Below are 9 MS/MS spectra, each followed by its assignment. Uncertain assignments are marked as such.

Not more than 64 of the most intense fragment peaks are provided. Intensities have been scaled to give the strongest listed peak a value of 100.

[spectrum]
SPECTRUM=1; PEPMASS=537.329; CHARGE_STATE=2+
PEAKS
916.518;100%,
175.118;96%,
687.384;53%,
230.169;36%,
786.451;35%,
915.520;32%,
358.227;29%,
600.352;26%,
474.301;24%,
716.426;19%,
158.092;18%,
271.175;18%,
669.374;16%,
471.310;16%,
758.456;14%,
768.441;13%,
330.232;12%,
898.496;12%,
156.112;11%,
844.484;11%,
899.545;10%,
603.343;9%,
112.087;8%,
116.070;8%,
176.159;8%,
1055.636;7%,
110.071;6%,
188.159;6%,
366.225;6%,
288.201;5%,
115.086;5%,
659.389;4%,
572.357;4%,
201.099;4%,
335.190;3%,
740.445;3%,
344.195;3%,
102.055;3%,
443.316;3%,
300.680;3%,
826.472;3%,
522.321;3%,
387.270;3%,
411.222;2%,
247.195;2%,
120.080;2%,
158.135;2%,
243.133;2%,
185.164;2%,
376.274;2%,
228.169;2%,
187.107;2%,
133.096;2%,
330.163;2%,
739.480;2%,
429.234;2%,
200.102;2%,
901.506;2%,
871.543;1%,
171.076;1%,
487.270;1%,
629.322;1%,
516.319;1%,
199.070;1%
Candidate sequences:
#1 [TMT6plex]-QIESVLR [fairly confident, 95%]
Protein's organism: Nematostella vectensis | Measured neutral mass: 1072.643 Da
Fragment matches:
175.118	y1
288.201	y2
387.270	y3
474.301	y4
603.343	y5
716.426	y6
358.227	b1
471.310	b2
600.352	b3
687.384	b4
786.451	b5
158.092	y1-NH3
271.175	y2-NH3
669.374	b4-H2O
768.441	b5-H2O
330.232	a1
443.316	a2
572.357	a3
659.389	a4
758.456	a5
187.107	internal SV
243.133	internal IE
330.163	internal IES
429.234	internal IESV
102.055	imm(E)
112.087	imm(R-NH3)
230.169	tag ion

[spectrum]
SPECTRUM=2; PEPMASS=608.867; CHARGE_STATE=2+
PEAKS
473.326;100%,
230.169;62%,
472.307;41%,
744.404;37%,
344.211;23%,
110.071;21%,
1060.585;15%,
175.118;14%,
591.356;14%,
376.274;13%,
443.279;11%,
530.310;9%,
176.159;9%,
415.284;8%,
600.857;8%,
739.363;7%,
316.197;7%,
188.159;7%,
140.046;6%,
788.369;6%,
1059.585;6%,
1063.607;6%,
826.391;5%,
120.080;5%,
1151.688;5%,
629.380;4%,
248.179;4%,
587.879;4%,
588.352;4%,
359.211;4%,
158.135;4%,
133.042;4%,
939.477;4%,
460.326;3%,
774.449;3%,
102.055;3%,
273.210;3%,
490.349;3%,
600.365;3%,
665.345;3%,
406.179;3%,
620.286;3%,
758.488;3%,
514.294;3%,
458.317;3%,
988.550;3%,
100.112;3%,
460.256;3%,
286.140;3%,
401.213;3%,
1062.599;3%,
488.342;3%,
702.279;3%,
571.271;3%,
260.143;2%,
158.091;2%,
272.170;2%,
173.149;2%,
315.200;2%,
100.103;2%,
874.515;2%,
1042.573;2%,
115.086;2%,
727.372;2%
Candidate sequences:
#1 [TMT6plex]-NVSVDPK[TMT6plex] [leaning, 80%]
Measured neutral mass: 1215.719 Da
Fragment matches:
376.274	y1
473.326	y2
588.352	y3
774.449	y5
344.211	b1
443.279	b2
530.310	b3
629.380	b4
744.404	b5
727.372	b5-NH3
415.284	a2
230.169	tag ion

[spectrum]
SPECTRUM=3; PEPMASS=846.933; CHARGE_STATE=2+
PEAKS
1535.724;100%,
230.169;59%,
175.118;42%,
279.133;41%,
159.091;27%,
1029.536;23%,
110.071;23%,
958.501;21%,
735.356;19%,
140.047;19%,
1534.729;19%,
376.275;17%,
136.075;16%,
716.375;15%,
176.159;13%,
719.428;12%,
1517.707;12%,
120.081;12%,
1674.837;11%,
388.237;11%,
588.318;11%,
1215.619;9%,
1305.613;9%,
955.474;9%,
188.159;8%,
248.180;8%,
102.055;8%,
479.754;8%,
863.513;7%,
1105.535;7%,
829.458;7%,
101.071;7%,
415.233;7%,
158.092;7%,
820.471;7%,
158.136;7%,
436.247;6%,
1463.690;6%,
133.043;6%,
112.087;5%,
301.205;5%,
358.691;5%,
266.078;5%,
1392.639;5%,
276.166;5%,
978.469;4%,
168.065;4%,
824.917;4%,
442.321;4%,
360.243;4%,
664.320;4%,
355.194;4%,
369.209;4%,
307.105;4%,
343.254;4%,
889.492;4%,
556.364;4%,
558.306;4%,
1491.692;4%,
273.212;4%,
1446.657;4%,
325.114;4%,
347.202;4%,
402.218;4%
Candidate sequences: unidentified
Measured neutral mass: 1691.851 Da

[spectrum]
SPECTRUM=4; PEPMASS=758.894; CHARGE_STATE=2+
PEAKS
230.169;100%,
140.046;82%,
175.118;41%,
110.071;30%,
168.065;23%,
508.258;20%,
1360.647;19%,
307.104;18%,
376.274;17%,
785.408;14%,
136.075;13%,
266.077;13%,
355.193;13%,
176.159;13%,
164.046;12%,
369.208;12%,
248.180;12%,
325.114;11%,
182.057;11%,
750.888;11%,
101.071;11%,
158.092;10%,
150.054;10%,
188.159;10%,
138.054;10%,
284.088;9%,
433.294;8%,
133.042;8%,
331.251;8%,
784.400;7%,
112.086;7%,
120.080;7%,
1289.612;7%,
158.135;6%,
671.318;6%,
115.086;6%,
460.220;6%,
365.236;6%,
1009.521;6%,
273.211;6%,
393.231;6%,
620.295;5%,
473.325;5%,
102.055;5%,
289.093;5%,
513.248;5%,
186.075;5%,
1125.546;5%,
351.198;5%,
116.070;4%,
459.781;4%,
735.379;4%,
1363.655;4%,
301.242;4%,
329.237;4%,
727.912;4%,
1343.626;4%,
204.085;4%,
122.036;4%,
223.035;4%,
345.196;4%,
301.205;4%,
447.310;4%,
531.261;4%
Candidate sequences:
#1 [TMT6plex]-YDYIITSQER [leaning, 80%]
Measured neutral mass: 1515.773 Da
Fragment matches:
175.118	y1
620.295	y5
1009.521	y8
393.231	b1
508.258	b2
671.318	b3
784.400	b4
158.092	y1-NH3
365.236	a1
101.071	imm(Q)
102.055	imm(E)
112.086	imm(R-NH3)
136.075	imm(Y)
230.169	tag ion

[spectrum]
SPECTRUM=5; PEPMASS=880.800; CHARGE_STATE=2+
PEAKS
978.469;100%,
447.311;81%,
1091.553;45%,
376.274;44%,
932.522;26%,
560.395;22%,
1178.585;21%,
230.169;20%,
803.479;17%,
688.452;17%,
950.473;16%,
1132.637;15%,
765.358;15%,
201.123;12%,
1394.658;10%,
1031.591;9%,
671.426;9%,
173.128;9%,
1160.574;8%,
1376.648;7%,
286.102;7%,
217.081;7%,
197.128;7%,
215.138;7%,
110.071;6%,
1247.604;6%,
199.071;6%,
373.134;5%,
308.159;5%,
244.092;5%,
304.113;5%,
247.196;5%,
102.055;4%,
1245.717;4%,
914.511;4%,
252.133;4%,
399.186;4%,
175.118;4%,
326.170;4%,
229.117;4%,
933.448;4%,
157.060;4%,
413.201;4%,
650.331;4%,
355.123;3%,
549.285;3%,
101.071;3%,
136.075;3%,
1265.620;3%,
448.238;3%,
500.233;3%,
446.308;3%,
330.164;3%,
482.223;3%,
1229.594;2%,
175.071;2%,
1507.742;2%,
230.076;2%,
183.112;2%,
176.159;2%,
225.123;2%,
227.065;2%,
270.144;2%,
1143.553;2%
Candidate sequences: unassigned
Measured neutral mass: 1759.585 Da

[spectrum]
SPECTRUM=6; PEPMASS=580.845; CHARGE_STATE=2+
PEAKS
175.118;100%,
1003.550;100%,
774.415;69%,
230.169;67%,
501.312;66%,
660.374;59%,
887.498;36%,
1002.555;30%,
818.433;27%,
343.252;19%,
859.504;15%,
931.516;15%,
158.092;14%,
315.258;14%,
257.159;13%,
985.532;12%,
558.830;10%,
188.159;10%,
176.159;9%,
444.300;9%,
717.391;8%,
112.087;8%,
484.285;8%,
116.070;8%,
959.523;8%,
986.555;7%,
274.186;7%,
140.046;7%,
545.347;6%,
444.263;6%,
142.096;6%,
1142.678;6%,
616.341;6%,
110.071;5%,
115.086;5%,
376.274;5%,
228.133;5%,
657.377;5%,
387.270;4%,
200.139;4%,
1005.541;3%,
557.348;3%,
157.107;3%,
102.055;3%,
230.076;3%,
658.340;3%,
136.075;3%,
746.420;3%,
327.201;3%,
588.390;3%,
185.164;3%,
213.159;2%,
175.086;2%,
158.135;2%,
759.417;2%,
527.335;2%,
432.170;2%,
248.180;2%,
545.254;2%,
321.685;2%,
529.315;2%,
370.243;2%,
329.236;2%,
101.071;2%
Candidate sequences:
#1 [TMT6plex]-LTTDNLVR [confident, 98%]
Protein's organism: Nematostella vectensis | Measured neutral mass: 1159.675 Da
Fragment matches:
175.118	y1
274.186	y2
387.270	y3
501.312	y4
616.341	y5
717.391	y6
818.433	y7
343.252	b1
444.300	b2
545.347	b3
660.374	b4
774.415	b5
887.498	b6
157.107	y1-H2O
158.092	y1-NH3
257.159	y2-NH3
370.243	y3-NH3
484.285	y4-NH3
527.335	b3-H2O
315.258	a1
746.420	a5
859.504	a6
185.164	internal LV-CO
200.139	internal NL-CO
213.159	internal LV
228.133	internal NL
230.076	internal DN
327.201	internal NLV
432.170	internal TTDN
112.087	imm(R-NH3)
230.169	tag ion

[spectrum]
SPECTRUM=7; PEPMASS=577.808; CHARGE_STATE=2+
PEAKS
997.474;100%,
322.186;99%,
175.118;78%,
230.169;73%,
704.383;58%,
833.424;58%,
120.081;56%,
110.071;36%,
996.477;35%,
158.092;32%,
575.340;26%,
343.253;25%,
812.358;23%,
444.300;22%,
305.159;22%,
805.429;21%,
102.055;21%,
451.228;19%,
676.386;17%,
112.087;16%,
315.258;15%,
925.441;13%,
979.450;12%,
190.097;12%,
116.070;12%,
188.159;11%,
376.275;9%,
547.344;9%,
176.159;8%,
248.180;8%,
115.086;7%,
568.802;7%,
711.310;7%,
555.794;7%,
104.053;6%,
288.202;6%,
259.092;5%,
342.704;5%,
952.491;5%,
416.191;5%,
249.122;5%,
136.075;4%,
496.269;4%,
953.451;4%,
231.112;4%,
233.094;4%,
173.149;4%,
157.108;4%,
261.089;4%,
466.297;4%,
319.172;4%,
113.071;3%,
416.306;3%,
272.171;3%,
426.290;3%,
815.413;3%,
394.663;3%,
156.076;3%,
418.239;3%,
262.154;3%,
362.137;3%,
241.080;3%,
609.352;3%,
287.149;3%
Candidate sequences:
#1 [TMT6plex]-LTMEEFR [fairly confident, 90%]
Protein's organism: Nematostella vectensis | Measured neutral mass: 1153.601 Da
Fragment matches:
175.118	y1
322.186	y2
451.228	y3
711.310	y5
812.358	y6
343.253	b1
444.300	b2
575.340	b3
704.383	b4
833.424	b5
157.108	y1-H2O
158.092	y1-NH3
305.159	y2-NH3
426.290	b2-H2O
815.413	b5-H2O
315.258	a1
416.306	a2
547.344	a3
676.386	a4
805.429	a5
568.802	precursor-H2O++
233.094	internal TM
241.080	internal EE-H2O
259.092	internal EE
261.089	internal ME
362.137	internal TME
102.055	imm(E)
104.053	imm(M)
112.087	imm(R-NH3)
120.081	imm(F)
230.169	tag ion

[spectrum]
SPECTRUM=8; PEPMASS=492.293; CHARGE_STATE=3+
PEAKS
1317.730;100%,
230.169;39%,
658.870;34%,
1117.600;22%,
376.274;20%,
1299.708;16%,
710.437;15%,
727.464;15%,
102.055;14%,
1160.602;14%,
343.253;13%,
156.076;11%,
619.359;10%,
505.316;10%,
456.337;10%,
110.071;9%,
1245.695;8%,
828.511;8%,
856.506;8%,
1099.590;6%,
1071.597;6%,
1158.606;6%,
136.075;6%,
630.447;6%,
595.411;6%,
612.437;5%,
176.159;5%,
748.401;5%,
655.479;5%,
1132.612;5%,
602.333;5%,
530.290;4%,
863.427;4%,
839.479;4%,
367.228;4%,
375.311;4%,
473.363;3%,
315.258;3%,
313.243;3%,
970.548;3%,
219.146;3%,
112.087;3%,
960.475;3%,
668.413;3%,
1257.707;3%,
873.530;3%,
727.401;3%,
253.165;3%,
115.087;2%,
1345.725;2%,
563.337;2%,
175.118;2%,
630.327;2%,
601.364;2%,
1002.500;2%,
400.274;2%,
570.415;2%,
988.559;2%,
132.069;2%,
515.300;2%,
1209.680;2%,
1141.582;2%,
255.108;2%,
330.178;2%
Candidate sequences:
#1 [TMT6plex]-LLREDNEK[TMT6plex] [tentative, 60%]
#2 [TMT6plex]-LLRENDEK[TMT6plex] [doubtful, 10%]
Measured neutral mass: 1473.857 Da
Fragment matches (top candidate):
376.274	y1
505.316	y2
253.165	y2++
619.359	y3
863.427	y5
1132.612	y7
343.253	b1
456.337	b2
612.437	b3
856.506	b5
970.548	b6
1099.590	b7
602.333	y3-NH3
1002.500	y6-NH3
595.411	b3-NH3
839.479	b5-NH3
315.258	a1
828.511	a5
1071.597	a7
102.055	imm(E)
112.087	imm(R-NH3)
230.169	tag ion

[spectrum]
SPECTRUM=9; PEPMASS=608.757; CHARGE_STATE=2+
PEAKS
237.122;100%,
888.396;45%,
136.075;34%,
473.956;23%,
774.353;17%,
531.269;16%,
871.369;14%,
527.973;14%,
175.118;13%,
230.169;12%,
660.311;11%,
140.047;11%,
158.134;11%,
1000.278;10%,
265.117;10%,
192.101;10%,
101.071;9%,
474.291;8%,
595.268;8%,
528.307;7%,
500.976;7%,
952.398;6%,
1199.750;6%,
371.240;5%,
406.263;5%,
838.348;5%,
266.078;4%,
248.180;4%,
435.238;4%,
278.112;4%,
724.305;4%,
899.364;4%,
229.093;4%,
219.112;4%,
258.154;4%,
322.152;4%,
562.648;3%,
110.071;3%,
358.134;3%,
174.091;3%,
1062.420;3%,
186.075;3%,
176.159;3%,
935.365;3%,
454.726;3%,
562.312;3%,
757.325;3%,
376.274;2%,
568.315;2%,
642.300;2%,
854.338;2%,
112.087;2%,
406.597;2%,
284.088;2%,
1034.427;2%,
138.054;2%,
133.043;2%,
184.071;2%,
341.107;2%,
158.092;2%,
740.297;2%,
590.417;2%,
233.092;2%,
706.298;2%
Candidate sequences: no reliable match
Measured neutral mass: 1215.499 Da

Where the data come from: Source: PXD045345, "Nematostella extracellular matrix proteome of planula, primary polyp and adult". Source organism: Nematostella vectensis. Enzyme: trypsin. Measured on Q Exactive.